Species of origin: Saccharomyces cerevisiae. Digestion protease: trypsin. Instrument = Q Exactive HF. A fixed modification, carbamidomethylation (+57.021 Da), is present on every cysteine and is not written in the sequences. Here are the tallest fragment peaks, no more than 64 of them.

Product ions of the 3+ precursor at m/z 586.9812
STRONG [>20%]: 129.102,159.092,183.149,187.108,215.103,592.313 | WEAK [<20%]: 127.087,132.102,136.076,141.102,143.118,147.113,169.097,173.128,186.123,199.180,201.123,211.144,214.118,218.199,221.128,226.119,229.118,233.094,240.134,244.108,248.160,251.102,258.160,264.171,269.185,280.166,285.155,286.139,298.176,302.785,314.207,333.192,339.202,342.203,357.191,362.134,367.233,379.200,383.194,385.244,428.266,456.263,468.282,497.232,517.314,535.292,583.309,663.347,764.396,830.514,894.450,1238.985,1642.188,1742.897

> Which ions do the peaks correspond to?
187.108 a2
215.103 b2
592.313 y6
129.102 y1-H2O
248.160 y2
379.200 y3
280.166 internal PLS-H2O
298.176 internal PLS
147.113 y1
663.347 y7
764.396 y8
286.139 b3
468.282 internal PLSLG
583.309 b6
214.118 internal GGV
314.207 internal LSL
383.194 b4
535.292 y5
285.155 internal AGGV

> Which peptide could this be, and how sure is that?
1. DVAPLSLGIETAGGVMTK: firm

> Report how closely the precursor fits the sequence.
Against the calculated m/z of 586.9817, the error is -0.9 ppm.